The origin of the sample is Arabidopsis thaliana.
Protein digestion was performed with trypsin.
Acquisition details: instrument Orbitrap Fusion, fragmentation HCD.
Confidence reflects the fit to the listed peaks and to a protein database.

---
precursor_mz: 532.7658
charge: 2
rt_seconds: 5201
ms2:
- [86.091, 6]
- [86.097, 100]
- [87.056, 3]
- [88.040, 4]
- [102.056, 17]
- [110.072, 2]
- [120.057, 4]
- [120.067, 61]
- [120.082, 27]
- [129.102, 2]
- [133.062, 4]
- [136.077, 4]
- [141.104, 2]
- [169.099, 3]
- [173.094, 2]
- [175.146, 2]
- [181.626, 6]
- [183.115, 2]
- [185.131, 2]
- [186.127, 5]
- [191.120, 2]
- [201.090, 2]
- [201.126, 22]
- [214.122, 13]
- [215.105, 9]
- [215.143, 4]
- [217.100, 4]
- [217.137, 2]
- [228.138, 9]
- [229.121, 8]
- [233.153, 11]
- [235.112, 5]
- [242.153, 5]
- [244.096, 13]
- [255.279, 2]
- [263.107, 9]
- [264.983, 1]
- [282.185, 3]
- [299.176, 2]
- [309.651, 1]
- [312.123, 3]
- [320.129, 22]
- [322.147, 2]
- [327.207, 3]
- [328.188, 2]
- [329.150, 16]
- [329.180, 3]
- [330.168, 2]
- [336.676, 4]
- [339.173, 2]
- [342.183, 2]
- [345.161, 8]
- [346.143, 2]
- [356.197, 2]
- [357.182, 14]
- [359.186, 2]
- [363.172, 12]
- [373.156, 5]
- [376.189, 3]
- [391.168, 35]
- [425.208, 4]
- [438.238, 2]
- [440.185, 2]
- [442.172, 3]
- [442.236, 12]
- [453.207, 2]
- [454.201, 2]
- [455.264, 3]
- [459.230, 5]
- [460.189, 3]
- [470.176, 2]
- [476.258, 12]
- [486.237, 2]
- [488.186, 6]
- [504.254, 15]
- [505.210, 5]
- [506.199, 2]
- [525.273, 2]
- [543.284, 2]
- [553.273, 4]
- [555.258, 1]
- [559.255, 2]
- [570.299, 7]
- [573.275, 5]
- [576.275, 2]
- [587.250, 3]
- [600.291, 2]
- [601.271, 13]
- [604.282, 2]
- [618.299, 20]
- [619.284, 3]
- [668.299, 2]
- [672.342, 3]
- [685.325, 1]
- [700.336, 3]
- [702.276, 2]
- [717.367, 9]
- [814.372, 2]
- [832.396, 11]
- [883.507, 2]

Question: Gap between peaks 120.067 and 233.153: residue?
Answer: Gap: 113.086 | Match: leucine or isoleucine (L/I) | Residue mass: 113.084

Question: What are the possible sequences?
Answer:
#1 FDGAINVDIT | firm

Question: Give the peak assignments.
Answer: 86.097 imm. L/I | 87.056 imm. N | 88.040 imm. D | 102.056 y1-18 | 120.067 y1 | 120.082 imm. F | 185.131 AI internal | 186.127 NV-28 internal | 201.126 DI-28 internal | 214.122 NV internal | 215.105 VD internal | 215.143 y2-18 | 228.138 IN internal | 229.121 DI internal | 233.153 y2 | 235.112 a2 | 242.153 GAI internal | 244.096 DGA internal | 263.107 b2 | 299.176 AIN internal | 320.129 b3 | 327.207 INV internal | 329.150 NVD internal | 330.168 y3-18 | 356.197 GAIN internal | 357.182 DGAI internal | 363.172 a4 | 373.156 b4-18 | 391.168 b4 | 442.236 INVD internal | 476.258 a5 | 504.254 b5 | 543.284 y5-18 | 600.291 b6-18 | 601.271 b6-17 | 618.299 b6 | 700.336 b7-17 | 717.367 b7 | 832.396 b8